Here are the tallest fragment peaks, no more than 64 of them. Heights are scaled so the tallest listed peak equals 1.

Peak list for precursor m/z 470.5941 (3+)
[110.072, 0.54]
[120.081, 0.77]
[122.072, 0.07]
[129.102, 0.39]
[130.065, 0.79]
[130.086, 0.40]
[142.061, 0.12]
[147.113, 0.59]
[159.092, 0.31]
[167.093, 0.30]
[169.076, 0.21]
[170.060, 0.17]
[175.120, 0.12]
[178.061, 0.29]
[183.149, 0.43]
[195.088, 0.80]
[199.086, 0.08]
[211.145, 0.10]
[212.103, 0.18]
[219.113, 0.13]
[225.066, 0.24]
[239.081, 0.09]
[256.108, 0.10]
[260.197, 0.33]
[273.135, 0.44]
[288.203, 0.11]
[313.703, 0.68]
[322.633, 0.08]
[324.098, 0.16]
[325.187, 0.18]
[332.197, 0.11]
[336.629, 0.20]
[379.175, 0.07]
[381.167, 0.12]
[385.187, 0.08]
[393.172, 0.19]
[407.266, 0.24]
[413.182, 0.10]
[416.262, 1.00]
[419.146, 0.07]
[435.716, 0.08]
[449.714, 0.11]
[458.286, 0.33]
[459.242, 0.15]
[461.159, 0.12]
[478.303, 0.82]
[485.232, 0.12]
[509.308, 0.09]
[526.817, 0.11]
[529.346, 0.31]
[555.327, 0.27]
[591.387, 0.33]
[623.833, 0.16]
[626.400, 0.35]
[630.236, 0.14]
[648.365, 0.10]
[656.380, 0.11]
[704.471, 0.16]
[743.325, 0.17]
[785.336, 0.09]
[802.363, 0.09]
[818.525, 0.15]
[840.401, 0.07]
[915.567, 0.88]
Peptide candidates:
#1 NWGHPNLIAFLK (confidence 99%)
PTMs: none; Molecular formula: C68H100N18O15; Monoisotopic mass: 1408.7616 Da; Error: -0.8 ppm; Share of listed intensity explained: 55%; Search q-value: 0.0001; Measured neutral mass: 1408.760 Da; Order taken from the database: P5-N6
Annotation:
[110.072, 0.54] "H immonium"
[120.081, 0.77] "F immonium"
[122.072, 0.07] "unassigned"
[129.102, 0.39] "y1-18"
[130.065, 0.79] "unassigned"
[130.086, 0.40] "y1-17"
[142.061, 0.12] "unassigned"
[147.113, 0.59] "y1"
[159.092, 0.31] "W immonium"
[167.093, 0.30] "GH-28 internal"
[169.076, 0.21] "unassigned"
[170.060, 0.17] "unassigned"
[175.120, 0.12] "unassigned"
[178.061, 0.29] "unassigned"
[183.149, 0.43] "unassigned"
[195.088, 0.80] "GH internal"
[199.086, 0.08] "unassigned"
[211.145, 0.10] "unassigned"
[212.103, 0.18] "PN internal"
[219.113, 0.13] "AF internal"
[225.066, 0.24] "unassigned"
[239.081, 0.09] "unassigned"
[256.108, 0.10] "unassigned"
[260.197, 0.33] "y2"
[273.135, 0.44] "a2"
[288.203, 0.11] "unassigned"
[313.703, 0.68] "unassigned"
[322.633, 0.08] "unassigned"
[324.098, 0.16] "unassigned"
[325.187, 0.18] "PNL internal"
[332.197, 0.11] "IAF internal"
[336.629, 0.20] "unassigned"
[379.175, 0.07] "unassigned"
[381.167, 0.12] "WGH internal"
[385.187, 0.08] "unassigned"
[393.172, 0.19] "unassigned"
[407.266, 0.24] "y3"
[413.182, 0.10] "unassigned"
[416.262, 1.00] "unassigned"
[419.146, 0.07] "unassigned"
[435.716, 0.08] "unassigned"
[449.714, 0.11] "unassigned"
[458.286, 0.33] "y8^2"
[459.242, 0.15] "unassigned"
[461.159, 0.12] "unassigned"
[478.303, 0.82] "y4"
[485.232, 0.12] "unassigned"
[509.308, 0.09] "PNLIA internal"
[526.817, 0.11] "y9^2"
[529.346, 0.31] "unassigned"
[555.327, 0.27] "y10^2"
[591.387, 0.33] "y5"
[623.833, 0.16] "unassigned"
[626.400, 0.35] "unassigned"
[630.236, 0.14] "unassigned"
[648.365, 0.10] "y11^2"
[656.380, 0.11] "PNLIAF internal"
[704.471, 0.16] "y6"
[743.325, 0.17] "unassigned"
[785.336, 0.09] "unassigned"
[802.363, 0.09] "b7-17"
[818.525, 0.15] "unassigned"
[840.401, 0.07] "unassigned"
[915.567, 0.88] "y8"

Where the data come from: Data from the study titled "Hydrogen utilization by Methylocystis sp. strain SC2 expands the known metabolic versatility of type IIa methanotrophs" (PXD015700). The biological source of the sample is Methylocystis hydrogenophila. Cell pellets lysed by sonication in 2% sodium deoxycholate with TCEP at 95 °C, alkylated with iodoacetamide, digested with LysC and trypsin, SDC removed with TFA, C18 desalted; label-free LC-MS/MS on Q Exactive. The peptides result from digestion with trypsin. The spectra were recorded on Q Exactive.